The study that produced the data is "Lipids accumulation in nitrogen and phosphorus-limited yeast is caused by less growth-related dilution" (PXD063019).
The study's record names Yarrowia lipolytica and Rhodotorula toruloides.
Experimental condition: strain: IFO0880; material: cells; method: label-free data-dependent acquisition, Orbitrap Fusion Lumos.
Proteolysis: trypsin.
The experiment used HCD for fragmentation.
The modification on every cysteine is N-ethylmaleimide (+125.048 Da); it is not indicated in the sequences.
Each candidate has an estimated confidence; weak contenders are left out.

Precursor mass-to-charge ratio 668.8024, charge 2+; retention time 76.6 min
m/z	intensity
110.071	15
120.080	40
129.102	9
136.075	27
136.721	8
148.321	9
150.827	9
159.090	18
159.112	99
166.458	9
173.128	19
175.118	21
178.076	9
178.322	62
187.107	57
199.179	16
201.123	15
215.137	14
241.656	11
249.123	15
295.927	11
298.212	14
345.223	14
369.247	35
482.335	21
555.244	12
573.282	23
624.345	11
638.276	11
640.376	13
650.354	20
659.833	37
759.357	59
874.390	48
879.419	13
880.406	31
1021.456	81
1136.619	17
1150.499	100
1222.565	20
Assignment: SVEFDWCAVR (very strong)
Formula: C60H85N15O18S; Matched intensity: 52%; Cleavages seen: 7 of 9; Observed mass: 1335.590 Da; Peptide ends: one end was not made by the enzyme; Order not fixed by the main ion series: S1-V2, A8-V9
Assigned peaks: 120.080 is immonium F | 159.090 is immonium W | 159.112 is a2 | 175.118 is y1 | 187.107 is b2 | 345.223 is y3 | 573.282 is y4 | 759.357 is y5 | 874.390 is y6 | 1021.456 is y7 | 1150.499 is y8